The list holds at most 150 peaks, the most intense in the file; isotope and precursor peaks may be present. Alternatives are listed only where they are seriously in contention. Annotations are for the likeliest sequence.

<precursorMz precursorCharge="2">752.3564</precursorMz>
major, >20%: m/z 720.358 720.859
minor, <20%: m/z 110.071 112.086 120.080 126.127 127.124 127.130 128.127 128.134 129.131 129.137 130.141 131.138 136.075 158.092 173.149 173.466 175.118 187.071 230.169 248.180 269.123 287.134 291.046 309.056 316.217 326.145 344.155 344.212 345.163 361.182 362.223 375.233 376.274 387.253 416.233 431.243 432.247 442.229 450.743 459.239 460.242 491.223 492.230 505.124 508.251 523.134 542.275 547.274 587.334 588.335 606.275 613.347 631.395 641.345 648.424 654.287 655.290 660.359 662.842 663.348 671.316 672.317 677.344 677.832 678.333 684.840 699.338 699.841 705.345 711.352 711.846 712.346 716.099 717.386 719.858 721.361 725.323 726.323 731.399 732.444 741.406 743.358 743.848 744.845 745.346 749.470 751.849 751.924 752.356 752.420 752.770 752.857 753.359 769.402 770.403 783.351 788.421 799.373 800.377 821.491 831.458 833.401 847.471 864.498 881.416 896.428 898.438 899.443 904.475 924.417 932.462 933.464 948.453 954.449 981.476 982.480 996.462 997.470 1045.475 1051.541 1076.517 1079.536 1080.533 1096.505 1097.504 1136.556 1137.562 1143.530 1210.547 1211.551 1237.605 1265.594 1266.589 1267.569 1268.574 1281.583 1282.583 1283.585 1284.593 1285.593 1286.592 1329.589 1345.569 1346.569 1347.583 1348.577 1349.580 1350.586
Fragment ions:
175.118 → y1 +R
361.182 → y3 +GE
508.251 → y4 +F
671.316 → y5 +Y
799.373 → y6 +Q
898.438 → y7 +V
1045.475 → y8 +M(+15.99)
344.212 → b1 +(+229.16)-N
459.239 → b2 +D
606.275 → b3 +M(+15.99)
705.345 → b4 +V
833.401 → b5 +Q
996.462 → b6 +Y
1143.530 → b7 +F
1329.589 → b9 +GE
158.092 → y1-NH3
287.134 → y2-NH3
344.155 → y3-NH3
491.223 → y4-NH3
654.287 → y5-NH3
881.416 → y7-NH3
981.476 → y8-CH4SO
1096.505 → y9-CH4SO
542.275 → b3-CH4SO
641.345 → b4-CH4SO
769.402 → b5-CH4SO
932.462 → b6-CH4SO
1079.536 → b7-CH4SO
1136.556 → b8-CH4SO
1265.594 → b9-CH4SO
316.217 → a1
431.243 → a2
677.344 → a4
720.358 → p-CH4SO^2
743.358 → p-H2O^2
743.848 → p-NH3^2
752.356 → p^2
112.086 → immonium R-NH3
120.080 → immonium F
136.075 → immonium Y
230.169 → tag ion
126.127 → tag reporter
127.124 → tag reporter
127.130 → tag reporter
128.127 → tag reporter
128.134 → tag reporter
129.131 → tag reporter
129.137 → tag reporter
130.141 → tag reporter
131.138 → tag reporter
432.247 → a2 iso1
460.242 → b2 iso1
672.317 → y5 iso1
720.859 → p-CH4SO^2 iso1
721.361 → p-CH4SO^2 iso2
752.857 → p^2 iso1
753.359 → p^2 iso2
770.403 → b5-CH4SO iso1
800.377 → y6 iso1
899.443 → y7 iso1
933.464 → b6-CH4SO iso1
982.480 → y8-CH4SO iso1
997.470 → b6 iso1
1080.533 → b7-CH4SO iso1
1097.504 → y9-CH4SO iso1
1137.562 → b8-CH4SO iso1
1266.589 → b9-CH4SO iso1
Suggested sequence: (+229.16)-NDM(+15.99)VQYFGER, almost certain
Modified residues: a TMT 6/10/11-plex tag on the N-terminus and oxidation on M3; Chemical formula: C62[13C]4H99N16[15N]O21S; Theoretical neutral mass: 1502.7027 Da; Backbone bonds with an ion: 8 of 9; Protein match: 5-methyltetrahydropteroyltriglutamate--homocysteine S-methyltransferase (CTHT_0023250, G0S4R4); Protein positions: 498-507; Taxon: Chaetomium thermophilum; Observed mass: 1502.698 Da; Order not fixed by the main ion series: G8-E9

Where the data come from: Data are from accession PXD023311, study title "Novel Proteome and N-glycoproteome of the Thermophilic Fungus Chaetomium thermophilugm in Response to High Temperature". The origin of the sample is Thermochaetoides thermophila. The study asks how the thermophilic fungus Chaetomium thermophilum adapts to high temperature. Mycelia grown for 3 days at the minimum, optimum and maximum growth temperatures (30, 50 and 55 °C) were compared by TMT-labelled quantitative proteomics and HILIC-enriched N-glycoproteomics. Experimental condition: strain: CGMCC 3.17990; material: mycelium; medium: CCM medium; time: 3 days growth; temperature: 30, 50 and 55 °C mixed in one TMT set; fraction: 8. Digestion protease: trypsin. Mass spectrometer: Q Exactive Plus. Fragmentation method: HCD.